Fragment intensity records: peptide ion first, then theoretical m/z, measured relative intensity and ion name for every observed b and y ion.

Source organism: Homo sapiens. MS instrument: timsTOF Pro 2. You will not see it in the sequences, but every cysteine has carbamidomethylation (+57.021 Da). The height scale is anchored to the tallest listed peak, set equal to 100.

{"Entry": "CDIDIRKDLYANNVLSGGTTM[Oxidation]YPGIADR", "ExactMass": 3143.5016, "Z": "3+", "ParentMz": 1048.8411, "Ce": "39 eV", "peak_list": {"361.183": [8, "y3"], "396.206": [51, "y7 2+"], "531.289": [36, "y5"], "628.341": [100, "y6"], "791.405": [38, "y7"], "901.456": [41, "b7"], "902.457": [8, "b15 2+"], "945.973": [37, "b16 2+"], "974.483": [42, "b17 2+"], "1002.994": [16, "b18 2+"], "1039.488": [37, "y9"], "1053.518": [19, "b19 2+"], "1177.559": [16, "b21 2+"], "1259.091": [37, "b22 2+"], "1307.617": [18, "b23 2+"], "1336.128": [35, "b24 2+"], "1392.670": [25, "b25 2+"], "1428.189": [17, "b26 2+"], "1477.710": [33, "b12"], "1485.702": [20, "b27 2+"], "1690.822": [31, "b14"]}}

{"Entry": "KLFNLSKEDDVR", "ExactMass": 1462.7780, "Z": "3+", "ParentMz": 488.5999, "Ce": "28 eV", "peak_list": {"274.187": [73, "y2"], "389.214": [21, "y3"], "424.709": [13, "y7 2+"], "481.251": [68, "y8 2+"], "504.241": [42, "y4"], "538.273": [72, "y9 2+"], "595.806": [38, "b10 2+"], "611.807": [44, "y10 2+"], "633.284": [100, "y5"], "668.349": [10, "y11 2+"], "761.379": [48, "y6"], "831.509": [23, "b7"], "848.411": [9, "y7"], "961.495": [39, "y8"], "1075.538": [21, "y9"], "1075.578": [21, "b9"]}}

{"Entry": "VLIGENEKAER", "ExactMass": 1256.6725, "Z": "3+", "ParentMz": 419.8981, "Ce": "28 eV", "peak_list": {"213.160": [15, "b2"], "252.150": [17, "y4 2+"], "304.162": [55, "y2"], "373.693": [58, "y6 2+"], "375.199": [62, "y3"], "438.215": [45, "y7 2+"], "466.725": [100, "y8 2+"], "503.294": [73, "y4"], "523.267": [36, "y9 2+"], "632.336": [36, "y5"], "746.379": [43, "y6"], "875.422": [25, "y7"], "932.443": [60, "y8"], "1045.527": [17, "y9"]}}

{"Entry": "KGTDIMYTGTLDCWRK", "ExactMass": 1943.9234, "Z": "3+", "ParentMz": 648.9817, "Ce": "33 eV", "peak_list": {"303.214": [5, "y2"], "323.665": [14, "b6 2+"], "325.166": [21, "y4 2+"], "402.198": [5, "b4"], "439.221": [20, "y6 2+"], "489.293": [21, "y3"], "489.745": [19, "y7 2+"], "515.282": [46, "b5"], "518.256": [21, "y8 2+"], "568.779": [27, "y9 2+"], "646.323": [24, "b6"], "649.324": [46, "y4"], "650.311": [33, "y10 2+"], "715.831": [23, "y11 2+"], "764.351": [100, "y5"], "772.373": [6, "y12 2+"], "809.386": [50, "b7"], "829.887": [23, "y13 2+"], "877.435": [6, "y6"], "880.411": [21, "y14 2+"], "899.916": [19, "b15 2+"], "908.921": [16, "y15 2+"], "910.434": [4, "b8"], "967.455": [32, "b9"], "978.483": [9, "y7"], "1035.504": [33, "y8"], "1068.503": [30, "b10"], "1136.552": [38, "y9"], "1299.615": [9, "y10"]}}

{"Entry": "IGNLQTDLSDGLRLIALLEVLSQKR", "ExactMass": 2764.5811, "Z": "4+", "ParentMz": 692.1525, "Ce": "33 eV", "peak_list": {"627.346": [20, "b6"], "631.389": [69, "y5"], "730.457": [100, "y6"], "742.373": [43, "b7"], "859.500": [56, "y7"], "912.557": [43, "y16 2+"], "972.584": [48, "y8"]}}

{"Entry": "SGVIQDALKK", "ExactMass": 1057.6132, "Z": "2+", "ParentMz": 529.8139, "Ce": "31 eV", "peak_list": {"244.129": [28, "b3"], "459.329": [30, "y4"], "574.356": [15, "y5"], "600.299": [21, "b6"], "702.414": [100, "y6"], "815.499": [58, "y7"]}}

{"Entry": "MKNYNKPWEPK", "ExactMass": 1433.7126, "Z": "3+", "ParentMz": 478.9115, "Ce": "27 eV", "peak_list": {"244.166": [20, "y2"], "260.143": [18, "b2"], "326.150": [63, "b5 2+"], "374.186": [58, "b3"], "390.197": [100, "b6 2+"], "531.274": [43, "y8 2+"], "537.249": [38, "b4"], "559.287": [17, "y4"], "588.296": [45, "y9 2+"], "651.292": [23, "b5"], "652.343": [73, "y10 2+"], "656.340": [42, "y5"], "784.435": [18, "y6"], "898.478": [63, "y7"], "1061.542": [18, "y8"], "1062.519": [18, "b8"], "1175.584": [18, "y9"]}}

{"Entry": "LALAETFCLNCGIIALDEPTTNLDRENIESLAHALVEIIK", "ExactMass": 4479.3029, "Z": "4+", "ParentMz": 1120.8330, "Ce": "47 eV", "peak_list": {"298.213": [35, "b3"], "373.281": [31, "y3"], "498.292": [44, "b5"], "746.408": [100, "b7"], "906.439": [94, "b8"], "975.536": [58, "y17 2+"], "1133.566": [12, "b10"], "1238.674": [44, "y22 2+"], "1303.195": [30, "y23 2+"], "1322.768": [41, "y12"], "1360.709": [53, "y24 2+"], "1509.311": [14, "y27 2+"], "1594.364": [30, "y29 2+"]}}

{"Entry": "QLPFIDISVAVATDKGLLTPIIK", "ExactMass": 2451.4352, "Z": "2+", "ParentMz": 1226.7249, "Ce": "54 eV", "peak_list": {"470.334": [18, "y4"], "571.381": [14, "y5"], "714.382": [100, "b6"], "854.571": [40, "y8"], "982.666": [30, "y9"], "1269.778": [16, "y12"], "1439.883": [32, "y14"]}}

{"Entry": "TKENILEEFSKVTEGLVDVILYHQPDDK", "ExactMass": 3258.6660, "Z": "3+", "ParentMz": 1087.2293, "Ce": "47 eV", "peak_list": {"262.140": [19, "y2"], "474.219": [100, "y4"], "586.320": [19, "b5"], "602.278": [39, "y5"], "614.322": [40, "y10 2+"], "660.346": [61, "b11 2+"], "699.404": [36, "b6"], "739.337": [100, "y6"], "760.404": [67, "b13 2+"], "824.925": [16, "b14 2+"], "828.446": [34, "b7"], "902.400": [16, "y7"], "909.978": [60, "b16 2+"], "957.489": [16, "b8"], "959.512": [63, "b17 2+"], "1015.484": [69, "y8"], "1017.026": [39, "b18 2+"], "1066.560": [76, "b19 2+"], "1078.565": [15, "y19 2+"], "1123.102": [49, "b20 2+"], "1128.568": [55, "y9"], "1191.589": [37, "b10"], "1216.621": [58, "y21 2+"], "1227.637": [61, "y10"], "1261.175": [43, "b22 2+"], "1319.684": [58, "b11"], "1337.684": [87, "y23 2+"], "1342.664": [15, "y11"], "1393.734": [19, "b24 2+"], "1441.732": [36, "y12"], "1515.769": [84, "y26 2+"], "1611.838": [37, "y14"]}}

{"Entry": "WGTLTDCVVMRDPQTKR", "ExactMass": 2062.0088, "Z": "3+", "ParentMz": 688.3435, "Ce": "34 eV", "peak_list": {"244.108": [10, "b2"], "315.190": [6, "y5 2+"], "345.156": [17, "b3"], "404.262": [8, "y3"], "450.754": [7, "y7 2+"], "458.240": [2, "b4"], "516.274": [16, "y8 2+"], "559.287": [10, "b5"], "565.809": [14, "y9 2+"], "615.343": [6, "y10 2+"], "629.373": [100, "y5"], "695.358": [38, "y11 2+"], "744.400": [10, "y6"], "752.872": [21, "y12 2+"], "803.395": [19, "y13 2+"], "859.937": [28, "y14 2+"], "910.461": [29, "y15 2+"], "938.972": [16, "y16 2+"]}}

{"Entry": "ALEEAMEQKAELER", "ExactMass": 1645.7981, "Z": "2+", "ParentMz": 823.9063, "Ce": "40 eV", "peak_list": {"304.162": [100, "y2"], "314.171": [80, "b3"], "417.246": [28, "y3"], "443.214": [73, "b4"], "514.251": [83, "b5"], "546.288": [76, "y4"], "617.325": [93, "y5"], "645.291": [44, "b6"], "745.420": [41, "y6"], "774.334": [39, "b7"], "873.479": [59, "y7"], "1002.521": [84, "y8"], "1133.562": [72, "y9"], "1204.599": [15, "y10"], "1230.567": [20, "b11"], "1333.642": [13, "y11"], "1462.684": [57, "y12"], "1472.694": [15, "b13"], "1575.768": [13, "y13"]}}

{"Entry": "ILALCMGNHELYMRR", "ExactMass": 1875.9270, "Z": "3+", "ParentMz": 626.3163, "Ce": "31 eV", "peak_list": {"588.291": [95, "y9 2+"], "625.324": [67, "y4"], "653.811": [39, "y10 2+"], "702.368": [42, "b6"], "733.826": [39, "y11 2+"], "790.368": [100, "y12 2+"], "825.887": [23, "y13 2+"], "882.429": [70, "y14 2+"], "1004.509": [18, "y7"]}}

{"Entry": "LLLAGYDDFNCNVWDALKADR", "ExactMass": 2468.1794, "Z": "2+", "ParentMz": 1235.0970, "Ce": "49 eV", "peak_list": {"361.183": [52, "y3"], "489.278": [48, "y4"], "602.362": [25, "y5"], "673.399": [100, "y6"], "974.505": [23, "y8"], "1073.574": [73, "y9"]}}